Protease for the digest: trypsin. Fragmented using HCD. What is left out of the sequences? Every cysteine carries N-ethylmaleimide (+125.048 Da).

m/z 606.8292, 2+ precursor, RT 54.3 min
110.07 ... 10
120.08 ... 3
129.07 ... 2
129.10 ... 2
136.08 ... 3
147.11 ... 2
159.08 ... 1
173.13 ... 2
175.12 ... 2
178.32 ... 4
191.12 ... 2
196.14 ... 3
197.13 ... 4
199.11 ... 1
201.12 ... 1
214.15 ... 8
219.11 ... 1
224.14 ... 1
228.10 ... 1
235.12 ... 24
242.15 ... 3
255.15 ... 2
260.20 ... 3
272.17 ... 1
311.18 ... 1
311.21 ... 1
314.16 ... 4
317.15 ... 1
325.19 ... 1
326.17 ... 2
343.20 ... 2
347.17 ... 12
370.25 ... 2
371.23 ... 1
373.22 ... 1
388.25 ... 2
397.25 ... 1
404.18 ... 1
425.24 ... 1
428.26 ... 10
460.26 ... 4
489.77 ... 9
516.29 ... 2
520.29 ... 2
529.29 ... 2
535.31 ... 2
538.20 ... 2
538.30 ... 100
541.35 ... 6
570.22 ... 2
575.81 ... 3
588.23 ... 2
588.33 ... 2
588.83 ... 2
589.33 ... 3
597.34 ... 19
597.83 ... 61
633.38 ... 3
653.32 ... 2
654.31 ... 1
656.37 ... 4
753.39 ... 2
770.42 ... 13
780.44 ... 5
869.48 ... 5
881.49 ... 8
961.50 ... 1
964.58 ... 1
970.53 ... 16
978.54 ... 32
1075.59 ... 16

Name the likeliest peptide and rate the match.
{"HPPTFIFTPR": "99%"}

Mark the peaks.
mz,ion
110.07,immonium H
120.08,immonium F
175.12,y1
199.11,internal PT
235.12,b2
255.15,y2-NH3
272.17,y2
314.16,b3-H2O
373.22,y3
489.77,y8++
520.29,y4
529.29,y9-H2O++
538.30,y9++
597.83,prec-H2O++
633.38,y5
780.44,y6
881.49,y7
961.50,y8-NH3
978.54,y8
1075.59,y9

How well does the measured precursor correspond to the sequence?
Theoretical m/z = 606.8298, thus error = -1.1 ppm.

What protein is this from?
U3 small nucleolar RNA-associated protein 10 (FGENESH: predicted gene_13.77, A0A0K3CT51, Rhodotorula toruloides), residues 28 to 37 (other genes whose proteins hold it: 2).